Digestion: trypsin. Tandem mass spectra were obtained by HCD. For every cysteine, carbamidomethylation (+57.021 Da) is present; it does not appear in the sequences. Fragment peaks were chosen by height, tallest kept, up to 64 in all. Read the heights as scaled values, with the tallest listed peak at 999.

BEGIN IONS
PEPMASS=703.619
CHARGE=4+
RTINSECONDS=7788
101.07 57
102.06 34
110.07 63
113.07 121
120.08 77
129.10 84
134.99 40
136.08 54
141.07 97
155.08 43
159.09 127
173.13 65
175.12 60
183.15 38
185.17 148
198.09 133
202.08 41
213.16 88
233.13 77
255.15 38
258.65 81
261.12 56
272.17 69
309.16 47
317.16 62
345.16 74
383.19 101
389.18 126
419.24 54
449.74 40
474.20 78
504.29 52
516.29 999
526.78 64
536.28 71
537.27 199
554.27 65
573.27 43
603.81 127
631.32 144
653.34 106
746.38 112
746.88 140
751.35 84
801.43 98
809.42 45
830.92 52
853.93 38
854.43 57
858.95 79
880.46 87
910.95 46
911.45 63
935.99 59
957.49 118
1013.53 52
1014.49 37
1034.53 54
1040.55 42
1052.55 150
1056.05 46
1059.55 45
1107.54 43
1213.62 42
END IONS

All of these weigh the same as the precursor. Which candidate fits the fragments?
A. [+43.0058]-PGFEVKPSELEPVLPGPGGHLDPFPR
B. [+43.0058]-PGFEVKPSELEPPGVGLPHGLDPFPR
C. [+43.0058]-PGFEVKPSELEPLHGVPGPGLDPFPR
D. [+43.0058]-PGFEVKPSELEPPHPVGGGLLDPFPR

The answer is [+43.0058]-PGFEVKPSELEPLHGVPGPGLDPFPR, option C. The b and y ion matches total 14 for A, 15 for B, 21 for C and 14 for D.

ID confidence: secure, 99%
Peak labels: Imm-E 102.06 | Imm-H 110.07 | a1+ 113.07 | Imm-F 120.08 | b1+ 141.07 | int. PG 155.08 | y1+ 175.12 | b2+ 198.09 | y2-NH3+ 255.15 | y4++ 258.65 | y2+ 272.17 | int. PGPG 309.16 | a3+ 317.16 | b3+ 345.16 | int. PGLD 383.19 | y3+ 419.24 | y8++ 449.74 | b4+ 474.20 | int. PLHGV 504.29 | y4+ 516.29 | y10++ 526.78 | int. PGPGLD 537.27 | b5+ 573.27 | y5+ 631.32 | y7+ 801.43 | b15++ 830.92 | b16++ 880.46 | b18++ 957.49 | b9+ 1014.49 | b20++ 1034.53 | y10+ 1052.55 | y20++ 1056.05